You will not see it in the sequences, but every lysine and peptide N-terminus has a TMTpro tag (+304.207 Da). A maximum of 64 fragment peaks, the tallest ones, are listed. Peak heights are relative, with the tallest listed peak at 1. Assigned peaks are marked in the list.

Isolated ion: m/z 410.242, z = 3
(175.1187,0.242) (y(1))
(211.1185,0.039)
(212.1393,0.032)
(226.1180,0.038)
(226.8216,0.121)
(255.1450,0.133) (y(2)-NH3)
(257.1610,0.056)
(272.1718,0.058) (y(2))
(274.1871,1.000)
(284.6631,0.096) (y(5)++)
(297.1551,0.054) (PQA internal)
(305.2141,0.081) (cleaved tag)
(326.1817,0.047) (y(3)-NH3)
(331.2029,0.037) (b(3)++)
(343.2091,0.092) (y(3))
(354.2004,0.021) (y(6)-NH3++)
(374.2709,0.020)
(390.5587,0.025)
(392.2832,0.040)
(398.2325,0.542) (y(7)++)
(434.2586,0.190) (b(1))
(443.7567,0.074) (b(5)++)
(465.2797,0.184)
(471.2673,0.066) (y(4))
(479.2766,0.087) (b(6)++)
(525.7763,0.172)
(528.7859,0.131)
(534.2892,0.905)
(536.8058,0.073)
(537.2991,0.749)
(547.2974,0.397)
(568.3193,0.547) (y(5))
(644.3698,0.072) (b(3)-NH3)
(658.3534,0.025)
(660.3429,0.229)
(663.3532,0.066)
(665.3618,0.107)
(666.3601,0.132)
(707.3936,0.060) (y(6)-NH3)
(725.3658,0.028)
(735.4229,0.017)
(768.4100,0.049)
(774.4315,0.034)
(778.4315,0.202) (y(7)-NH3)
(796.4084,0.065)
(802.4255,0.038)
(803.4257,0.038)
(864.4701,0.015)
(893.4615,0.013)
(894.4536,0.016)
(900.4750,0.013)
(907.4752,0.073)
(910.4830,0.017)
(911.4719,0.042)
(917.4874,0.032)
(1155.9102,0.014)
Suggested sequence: EARPQAPR, 99%
Chemical formula: C46[13C]7H90N16[15N]2O15
Theoretical neutral mass: 1227.7009 Da
Explained intensity: 35%
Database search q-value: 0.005
Taxon: Bdellovibrio bacteriovorus
Precursor neutral mass: 1227.704 Da

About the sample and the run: enzyme=trypsin. Acquired on Orbitrap Fusion Lumos.